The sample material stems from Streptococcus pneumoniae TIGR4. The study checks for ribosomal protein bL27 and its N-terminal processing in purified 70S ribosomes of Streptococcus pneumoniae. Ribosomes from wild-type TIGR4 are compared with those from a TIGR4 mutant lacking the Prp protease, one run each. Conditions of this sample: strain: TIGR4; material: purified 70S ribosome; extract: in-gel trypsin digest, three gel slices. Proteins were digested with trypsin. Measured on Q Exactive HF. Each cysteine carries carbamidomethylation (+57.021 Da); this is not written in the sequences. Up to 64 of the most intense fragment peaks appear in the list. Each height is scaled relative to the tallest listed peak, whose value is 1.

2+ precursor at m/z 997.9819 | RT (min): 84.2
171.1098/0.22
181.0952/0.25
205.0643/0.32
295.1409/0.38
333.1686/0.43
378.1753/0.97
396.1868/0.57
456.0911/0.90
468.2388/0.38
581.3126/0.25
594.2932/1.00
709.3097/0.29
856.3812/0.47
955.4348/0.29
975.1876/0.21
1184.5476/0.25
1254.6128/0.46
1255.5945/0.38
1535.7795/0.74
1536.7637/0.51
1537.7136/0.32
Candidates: {"GGPTM[Oxidation]PAIADIVFDGGFADK": 0.90}
Molecular formula: C89H135N21O29S | Precursor error: +1.9 ppm | Cleavages seen: 6 of 19 | Protein: Glutamyl-aminopeptidase (pepA, A0A0H2URN4) | Location: 127-146 | Taxon: Streptococcus pneumoniae | Neutral mass: 1993.949 Da | Order taken from the database: G1-M5, P6-I8, A9-I11, G15-K20
Peak labels: 594.2932 y6, 1535.7795 y15, 396.1868 b5-CH4SO, 856.3812 y8, 1254.6128 y12, 295.1409 b4-H2O, 709.3097 y7, 955.4348 y9